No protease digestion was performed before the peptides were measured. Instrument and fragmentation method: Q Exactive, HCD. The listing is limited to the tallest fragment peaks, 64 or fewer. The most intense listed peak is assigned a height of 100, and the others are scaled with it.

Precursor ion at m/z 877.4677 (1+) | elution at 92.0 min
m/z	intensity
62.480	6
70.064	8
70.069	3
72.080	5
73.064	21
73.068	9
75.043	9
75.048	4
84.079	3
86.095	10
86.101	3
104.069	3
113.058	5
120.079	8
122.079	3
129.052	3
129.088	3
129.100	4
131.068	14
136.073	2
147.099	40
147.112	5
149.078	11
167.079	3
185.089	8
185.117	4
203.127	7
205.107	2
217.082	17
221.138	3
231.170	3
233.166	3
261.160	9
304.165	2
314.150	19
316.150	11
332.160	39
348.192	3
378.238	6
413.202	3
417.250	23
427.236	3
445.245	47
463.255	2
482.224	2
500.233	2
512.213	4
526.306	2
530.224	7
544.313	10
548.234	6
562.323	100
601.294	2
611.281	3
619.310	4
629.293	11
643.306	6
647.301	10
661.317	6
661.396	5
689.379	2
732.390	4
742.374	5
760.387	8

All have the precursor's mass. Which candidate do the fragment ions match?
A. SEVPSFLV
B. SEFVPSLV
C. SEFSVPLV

Option A. Totals of matched b and y ions: 10 for A, 5 for B and 5 for C.

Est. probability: 0.98
Marked peaks: Imm-P at 70.064; Imm-V at 72.080; Imm-L/I at 86.095; Imm-F at 120.079; b2+ at 217.082; y2+ at 231.170; int. PSF-H2O at 314.150; b3+ at 316.150; int. PSF at 332.160; int. SFL at 348.192; y3+ at 378.238; b4+ at 413.202; int. PSFL at 445.245; b5-H2O+ at 482.224; b5+ at 500.233; y5-H2O+ at 544.313; y5+ at 562.323; a6+ at 619.310; b6-H2O+ at 629.293; b6+ at 647.301; y6+ at 661.396; a7+ at 732.390; b7-H2O+ at 742.374; b7+ at 760.387